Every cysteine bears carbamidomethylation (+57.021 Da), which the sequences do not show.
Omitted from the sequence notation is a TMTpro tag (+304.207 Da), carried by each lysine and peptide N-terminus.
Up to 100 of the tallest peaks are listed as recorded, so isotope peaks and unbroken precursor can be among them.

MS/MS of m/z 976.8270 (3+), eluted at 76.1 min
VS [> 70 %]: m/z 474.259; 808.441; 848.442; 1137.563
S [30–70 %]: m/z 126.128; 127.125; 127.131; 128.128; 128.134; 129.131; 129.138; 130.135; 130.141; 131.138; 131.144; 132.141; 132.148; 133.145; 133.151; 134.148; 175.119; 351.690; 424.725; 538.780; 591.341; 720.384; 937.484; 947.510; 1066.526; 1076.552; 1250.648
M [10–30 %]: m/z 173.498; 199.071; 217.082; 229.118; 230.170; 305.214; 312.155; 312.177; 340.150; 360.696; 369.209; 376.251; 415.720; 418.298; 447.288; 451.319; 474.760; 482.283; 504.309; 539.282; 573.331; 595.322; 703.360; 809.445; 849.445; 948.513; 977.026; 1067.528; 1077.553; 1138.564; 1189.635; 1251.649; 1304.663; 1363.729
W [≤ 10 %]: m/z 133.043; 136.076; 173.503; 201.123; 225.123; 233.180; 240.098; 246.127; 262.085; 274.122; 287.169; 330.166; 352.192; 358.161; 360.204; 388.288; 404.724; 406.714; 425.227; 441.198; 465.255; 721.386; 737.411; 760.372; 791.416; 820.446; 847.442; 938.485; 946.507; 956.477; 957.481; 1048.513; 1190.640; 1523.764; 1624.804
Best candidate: AAGSEQVELDTCLLAEEPTQGLHR
Conf.: 99%
Runners-up: none
Mods: only the fixed ones; Share of listed intensity explained: 78%; Neutral mass: 2927.459 Da; Stretches of unproven order: P18-Q20, G21-L22
Matched peaks:
y7+ 808.441
b6+ 848.442
y10+ 1137.563
b8+ 1076.552
reporter 131.138
b7+ 947.510
b5+ 720.384
reporter 127.131
reporter 129.138
reporter 131.144
reporter 128.134
reporter 126.128
reporter 133.145
reporter 128.128
reporter 130.141
reporter 133.151
y11+ 1250.648
y9+ 1066.526
reporter 132.148
reporter 132.141
reporter 129.131
reporter 127.125
reporter 134.148
y8+ 937.484
y1+ 175.119
reporter 130.135
b4+ 591.341
b1+ 376.251
y7+ 13C 809.445
b3+ 504.309
whole tag 305.214
b6+ 13C 849.445
b2+ 447.288
int. VE 229.118
y10+ 13C 1138.564
y11+ 13C 1251.649
b7+ 13C 948.513
b8+ 13C 1077.553
y2+ 312.177
y9+ 13C 1067.528
b4-H2O+ 573.331
y4+ 482.283
y12+ 1363.729
b9+ 1189.635
int. SE 217.082
int. SE-H2O 199.071
b10+ 1304.663
int. LDT-H2O 312.155
int. ELD-H2O 340.150
y7-NH3+ 791.416
imm. C(cam) 133.043
int. TC 262.085
a6+ 820.446
b9+ 13C 1190.640
int. ELD 358.161
y7++ 404.724
y4-NH3+ 465.255
int. CL-CO 246.127
b5+ 13C 721.386
y8+ 13C 938.485
int. CL 274.122
int. VE-CO 201.123
y9-H2O+ 1048.513
int. LDT 330.166
y14+ 1624.804
y13+ 1523.764

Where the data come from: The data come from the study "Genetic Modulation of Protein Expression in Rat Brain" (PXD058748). The biological source of the sample is Rattus norvegicus. Conditions of this sample: material: whole brain. The proteins had been digested by trypsin. The mass spectrometer used was Orbitrap Fusion, with HCD as the fragmentation method.